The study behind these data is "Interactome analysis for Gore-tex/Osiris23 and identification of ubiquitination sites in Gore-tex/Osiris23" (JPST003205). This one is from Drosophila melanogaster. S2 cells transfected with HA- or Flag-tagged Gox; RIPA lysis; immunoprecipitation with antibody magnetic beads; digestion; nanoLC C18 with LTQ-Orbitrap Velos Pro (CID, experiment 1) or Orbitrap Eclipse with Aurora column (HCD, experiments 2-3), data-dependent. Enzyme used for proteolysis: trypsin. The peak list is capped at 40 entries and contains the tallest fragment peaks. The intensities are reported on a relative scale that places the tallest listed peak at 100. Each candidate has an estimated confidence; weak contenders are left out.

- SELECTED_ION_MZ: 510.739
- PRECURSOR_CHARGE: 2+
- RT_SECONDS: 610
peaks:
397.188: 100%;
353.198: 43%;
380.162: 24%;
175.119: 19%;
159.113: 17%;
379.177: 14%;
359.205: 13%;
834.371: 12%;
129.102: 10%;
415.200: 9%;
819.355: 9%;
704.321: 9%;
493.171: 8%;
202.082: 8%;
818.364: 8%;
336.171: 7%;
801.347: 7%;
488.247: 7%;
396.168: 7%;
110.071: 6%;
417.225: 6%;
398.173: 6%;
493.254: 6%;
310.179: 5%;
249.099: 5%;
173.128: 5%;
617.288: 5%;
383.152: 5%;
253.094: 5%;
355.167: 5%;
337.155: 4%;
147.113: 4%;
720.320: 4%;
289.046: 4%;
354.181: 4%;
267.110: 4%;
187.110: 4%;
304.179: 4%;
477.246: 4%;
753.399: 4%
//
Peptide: SVNENTNSR 90%
Modifications: none
Elemental formula: C38H65N15O18
Calculated mass: 1019.4632 Da
Share of listed intensity explained: 14%
Cleavages seen: 4 of 8
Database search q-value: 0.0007
Source protein: CHOp24, isoform A (CHOp24, Q9W4K0)
Taxon: Drosophila melanogaster
Measured neutral mass: 1019.463 Da
Peak identities:
- a_2, 159.11
- y_1, 175.12
- b_2, 187.11
- y_4, 477.25
- y_6, 720.32
- y_7, 834.37